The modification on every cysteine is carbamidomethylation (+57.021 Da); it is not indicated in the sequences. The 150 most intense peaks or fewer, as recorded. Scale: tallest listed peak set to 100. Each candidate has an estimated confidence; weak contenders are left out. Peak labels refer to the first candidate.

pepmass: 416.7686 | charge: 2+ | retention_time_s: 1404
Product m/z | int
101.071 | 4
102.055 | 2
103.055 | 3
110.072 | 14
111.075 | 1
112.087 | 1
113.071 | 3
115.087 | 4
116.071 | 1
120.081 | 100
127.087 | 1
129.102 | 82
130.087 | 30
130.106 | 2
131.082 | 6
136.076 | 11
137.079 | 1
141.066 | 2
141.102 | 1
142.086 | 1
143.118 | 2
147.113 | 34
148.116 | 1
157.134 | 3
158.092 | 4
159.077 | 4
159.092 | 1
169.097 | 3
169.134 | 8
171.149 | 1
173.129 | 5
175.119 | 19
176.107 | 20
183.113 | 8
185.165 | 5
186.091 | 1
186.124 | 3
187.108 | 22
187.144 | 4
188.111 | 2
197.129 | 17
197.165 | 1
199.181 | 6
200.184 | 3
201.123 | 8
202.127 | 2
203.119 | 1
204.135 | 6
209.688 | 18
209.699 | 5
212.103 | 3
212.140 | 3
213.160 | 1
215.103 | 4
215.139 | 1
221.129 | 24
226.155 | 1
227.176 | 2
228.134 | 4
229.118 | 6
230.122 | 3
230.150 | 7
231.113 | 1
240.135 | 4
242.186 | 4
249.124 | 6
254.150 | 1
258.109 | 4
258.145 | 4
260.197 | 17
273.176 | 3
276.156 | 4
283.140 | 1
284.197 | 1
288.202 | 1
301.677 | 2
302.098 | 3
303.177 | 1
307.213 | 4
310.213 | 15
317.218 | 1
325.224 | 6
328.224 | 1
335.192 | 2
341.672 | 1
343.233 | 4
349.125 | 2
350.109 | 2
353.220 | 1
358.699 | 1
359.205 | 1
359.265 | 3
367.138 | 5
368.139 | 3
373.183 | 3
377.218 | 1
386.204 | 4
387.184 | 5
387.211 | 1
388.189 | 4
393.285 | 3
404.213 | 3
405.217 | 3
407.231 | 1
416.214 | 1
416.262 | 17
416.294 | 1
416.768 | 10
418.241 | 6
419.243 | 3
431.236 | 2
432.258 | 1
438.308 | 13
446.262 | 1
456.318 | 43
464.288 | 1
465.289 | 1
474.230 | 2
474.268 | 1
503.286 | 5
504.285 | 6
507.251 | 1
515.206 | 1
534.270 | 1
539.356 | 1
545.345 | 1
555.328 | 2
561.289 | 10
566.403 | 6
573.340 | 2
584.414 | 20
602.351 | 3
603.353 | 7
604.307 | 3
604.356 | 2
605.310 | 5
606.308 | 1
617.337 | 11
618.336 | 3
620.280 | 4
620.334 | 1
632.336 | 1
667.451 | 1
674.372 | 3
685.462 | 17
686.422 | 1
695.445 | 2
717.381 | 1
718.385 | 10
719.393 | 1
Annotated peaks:
120.081,F immonium
129.102,y1-H2O
130.087,y1-NH3
130.106,y1-H2O iso1
147.113,y1
148.116,y1 iso1
221.129,a2
231.113,b2-H2O
242.186,y2-H2O
249.124,b2
260.197,y2
284.197,y5-NH3++
310.213,int(PVL)
325.224,int(KPV)
343.233,y6++
359.205,b3-H2O
359.265,y3
377.218,b3
416.768,prec++
438.308,y4-H2O
456.318,y4
474.268,b4
545.345,a5
555.328,b5-H2O
573.340,b5
584.414,y5
667.451,y6-H2O
685.462,y6
686.422,b6
Shortlist:
1. FTKPVLK | 99%
Modified residues: none; Elemental formula: C41H69N9O9; Cleavages seen: 6 of 6; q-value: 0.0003; Measured neutral mass: 831.523 Da

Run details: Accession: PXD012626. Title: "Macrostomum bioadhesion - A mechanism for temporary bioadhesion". Sampled organism(s): Macrostomum lignano. The sample: strain: DV1; material: tail tissue; extract: deglycosylated. The digesting enzyme was trypsin. Acquisition details: instrument Q Exactive, fragmentation HCD.